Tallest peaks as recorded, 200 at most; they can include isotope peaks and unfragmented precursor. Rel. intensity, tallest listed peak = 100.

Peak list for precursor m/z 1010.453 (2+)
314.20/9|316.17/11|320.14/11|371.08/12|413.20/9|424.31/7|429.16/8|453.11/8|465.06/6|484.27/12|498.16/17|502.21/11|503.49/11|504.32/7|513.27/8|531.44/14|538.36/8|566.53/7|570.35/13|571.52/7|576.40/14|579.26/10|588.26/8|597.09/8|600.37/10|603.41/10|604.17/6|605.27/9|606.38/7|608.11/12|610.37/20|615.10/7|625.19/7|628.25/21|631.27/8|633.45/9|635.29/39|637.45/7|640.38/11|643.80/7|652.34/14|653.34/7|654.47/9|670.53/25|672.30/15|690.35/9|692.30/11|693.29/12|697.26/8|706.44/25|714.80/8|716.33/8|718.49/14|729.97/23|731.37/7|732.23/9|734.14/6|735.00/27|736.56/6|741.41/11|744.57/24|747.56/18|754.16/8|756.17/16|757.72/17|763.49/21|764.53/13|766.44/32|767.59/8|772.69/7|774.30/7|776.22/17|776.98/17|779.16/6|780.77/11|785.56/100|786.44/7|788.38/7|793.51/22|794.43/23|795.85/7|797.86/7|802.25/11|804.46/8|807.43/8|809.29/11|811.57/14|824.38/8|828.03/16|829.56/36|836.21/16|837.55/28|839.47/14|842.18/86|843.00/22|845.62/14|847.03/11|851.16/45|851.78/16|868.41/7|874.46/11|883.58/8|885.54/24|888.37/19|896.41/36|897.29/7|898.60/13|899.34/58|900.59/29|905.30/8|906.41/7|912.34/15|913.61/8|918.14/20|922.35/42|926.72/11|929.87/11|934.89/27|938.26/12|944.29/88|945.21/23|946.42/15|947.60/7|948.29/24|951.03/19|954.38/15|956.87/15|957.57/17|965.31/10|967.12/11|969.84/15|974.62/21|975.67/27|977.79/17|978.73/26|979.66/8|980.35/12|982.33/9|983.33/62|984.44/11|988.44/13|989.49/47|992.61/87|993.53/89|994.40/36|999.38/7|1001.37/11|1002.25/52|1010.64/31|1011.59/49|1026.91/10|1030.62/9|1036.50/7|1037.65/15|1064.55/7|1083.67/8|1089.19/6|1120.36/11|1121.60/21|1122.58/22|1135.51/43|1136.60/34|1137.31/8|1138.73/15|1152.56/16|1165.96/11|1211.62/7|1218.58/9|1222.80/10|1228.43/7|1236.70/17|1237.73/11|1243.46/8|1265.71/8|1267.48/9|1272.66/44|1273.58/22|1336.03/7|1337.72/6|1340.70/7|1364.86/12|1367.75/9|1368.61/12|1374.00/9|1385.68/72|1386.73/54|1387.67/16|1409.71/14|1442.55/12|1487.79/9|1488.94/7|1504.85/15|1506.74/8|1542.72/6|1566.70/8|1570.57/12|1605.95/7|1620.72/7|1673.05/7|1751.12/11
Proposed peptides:
1. GGDTANHMDHVHITTIWD [0.99]
Modifications: none; Formula: C86H126N26O29S; Matched intensity: 18%; Bond coverage: 11 of 17; Observed mass: 2018.891 Da; Residues the ladder does not order: G1-D3, A5-N6, T14-I16, W17-D18
Peak identities: 320.14 y2, 498.16 b6-H2O, 635.29 y5 or b7-H2O, 653.34 b7, 731.37 y6-NH3, 845.62 y14^2, 851.16 b16^2, 885.54 y7, 896.41 y15^2, 899.34 b9, 1036.50 b10, 1121.60 y9, 1135.51 b11, 1136.60 b11 isotope, 1236.70 y10, 1237.73 y10 isotope, 1272.66 b12, 1273.58 b12 isotope, 1367.75 y11, 1368.61 b13-NH3, 1385.68 b13, 1386.73 b13 isotope, 1504.85 y12

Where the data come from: Source species: Cutibacterium granulosum DSM 20700. Digested with trypsin. Fragmentation was carried out by CID, with Orbitrap Fusion Lumos as the instrument. Expect fragment mass errors of up to 0.5 m/z.